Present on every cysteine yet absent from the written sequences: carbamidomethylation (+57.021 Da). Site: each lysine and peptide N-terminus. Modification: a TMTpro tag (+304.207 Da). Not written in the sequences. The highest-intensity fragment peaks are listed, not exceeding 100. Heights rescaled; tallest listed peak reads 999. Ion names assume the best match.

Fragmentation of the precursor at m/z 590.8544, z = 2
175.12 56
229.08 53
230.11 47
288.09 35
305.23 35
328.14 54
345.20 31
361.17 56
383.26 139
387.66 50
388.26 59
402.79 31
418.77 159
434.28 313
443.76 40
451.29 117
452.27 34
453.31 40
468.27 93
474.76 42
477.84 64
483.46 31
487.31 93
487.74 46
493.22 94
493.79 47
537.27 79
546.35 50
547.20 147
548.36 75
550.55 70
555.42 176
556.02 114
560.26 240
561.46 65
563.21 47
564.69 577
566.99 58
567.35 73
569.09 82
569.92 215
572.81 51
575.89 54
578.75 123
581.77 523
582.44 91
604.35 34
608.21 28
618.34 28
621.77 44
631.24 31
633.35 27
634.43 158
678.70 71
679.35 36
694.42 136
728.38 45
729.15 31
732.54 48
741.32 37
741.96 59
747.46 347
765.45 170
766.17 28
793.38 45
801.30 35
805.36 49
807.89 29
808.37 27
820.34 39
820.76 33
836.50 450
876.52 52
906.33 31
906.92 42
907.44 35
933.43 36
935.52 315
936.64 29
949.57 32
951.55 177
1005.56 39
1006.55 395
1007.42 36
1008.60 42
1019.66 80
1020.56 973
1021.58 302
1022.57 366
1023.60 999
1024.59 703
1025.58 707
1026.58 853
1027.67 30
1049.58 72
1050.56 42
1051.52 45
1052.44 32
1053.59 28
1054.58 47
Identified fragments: 175.12: y1 +R; 345.20: y3 +VA; 487.31: y5 +AA; 634.43: y6 +F; 747.46: y7 +L; 434.28: b1 +E; 547.20: b2 +L; 694.42: b3 +F; 765.45: b4 +A; 836.50: b5 +A; 935.52: b6 +V; 1006.55: b7 +A; 581.77: precursor-H2O²⁺; 936.64: b6 13C; 1007.42: b7 13C
Proposed peptide: ELFAAVAR (near certain)
Modified residues: only the fixed ones
Elemental formula: C48[13C]7H90N12[15N]2O14
Monoisotopic mass: 1179.6936 Da
Precursor mass error: +0.5 ppm
Bond coverage: 7 of 7
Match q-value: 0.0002
Precursor neutral mass: 1179.694 Da
Order not fixed by the main ion series: none

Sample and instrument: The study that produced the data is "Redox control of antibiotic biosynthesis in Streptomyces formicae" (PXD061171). The biological source of the sample is Streptomyces formicae. Recorded for this sample: material: whole-cell biomass; medium: SFM agar; time: 5 days growth. Proteins were subjected to digestion with trypsin. Spectra were recorded on Orbitrap Eclipse using CID fragmentation. MS2 resolution: low (0.5 m/z tolerance).